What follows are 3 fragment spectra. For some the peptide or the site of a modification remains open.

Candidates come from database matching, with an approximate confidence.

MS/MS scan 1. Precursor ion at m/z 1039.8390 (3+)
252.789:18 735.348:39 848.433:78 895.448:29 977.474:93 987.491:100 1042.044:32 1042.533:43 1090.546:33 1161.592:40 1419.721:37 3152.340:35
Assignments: y6 at 735.348; y7 at 848.433; y8 at 977.474; y9 at 1090.546; y10 at 1161.592
Ranked matches:
1. LGVDIDNLLC[+57.0215]SQPDTGEQALEIC[+57.0215]DALTR isolated at M+1 | tentative

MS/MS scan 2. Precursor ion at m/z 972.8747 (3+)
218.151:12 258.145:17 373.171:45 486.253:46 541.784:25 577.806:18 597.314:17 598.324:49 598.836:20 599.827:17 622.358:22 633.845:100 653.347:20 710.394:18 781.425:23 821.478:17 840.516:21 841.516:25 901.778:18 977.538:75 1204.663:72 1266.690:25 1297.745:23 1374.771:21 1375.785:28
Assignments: y2 at 218.151; y5 at 622.358; y9 at 977.538; y12 at 1204.663; y14 at 1374.771; b2 at 258.145; b3 at 373.171; b4 at 486.253; b9++ at 541.784; b10++ at 598.324; b11 at 1266.690; b11++ at 633.845; b5-NH3 at 597.314; y14 iso1 at 1375.785
Ranked matches:
1. [+57.0215]-ISDIKPGQWIAIYGLGGLGNLALQYAK | tentative

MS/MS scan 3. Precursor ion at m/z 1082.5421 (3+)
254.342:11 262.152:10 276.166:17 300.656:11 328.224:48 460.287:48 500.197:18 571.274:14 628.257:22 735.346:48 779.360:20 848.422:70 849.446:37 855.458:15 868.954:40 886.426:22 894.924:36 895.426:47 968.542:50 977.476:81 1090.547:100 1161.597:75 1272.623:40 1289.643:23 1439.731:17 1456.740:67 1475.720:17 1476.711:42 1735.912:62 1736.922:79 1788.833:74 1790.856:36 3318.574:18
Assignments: y2 at 276.166; y4 at 460.287; y6 at 735.346; y7 at 848.422; y8 at 977.476; y9 at 1090.547; y10 at 1161.597; y11 at 1289.643; y13 at 1475.720; y16 at 1788.833; y16++ at 894.924; b8 at 855.458; b9 at 968.542; b13 at 1456.740; y11-NH3 at 1272.623; y16-NH3++ at 886.426; b13-NH3 at 1439.731; b27-NH3++ at 1476.711; int PDTGE at 500.197; int PDTGEQ at 628.257; y16++ iso1 at 895.426
Ranked matches:
1. KLGVDIDNLLC[+57.0215]SQPDTGEQALEIC[+57.0215]DALTR isolated at M+1 | good

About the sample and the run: The sample was digested using trypsin. Mass spectrometer Q Exactive HF, fragmentation HCD.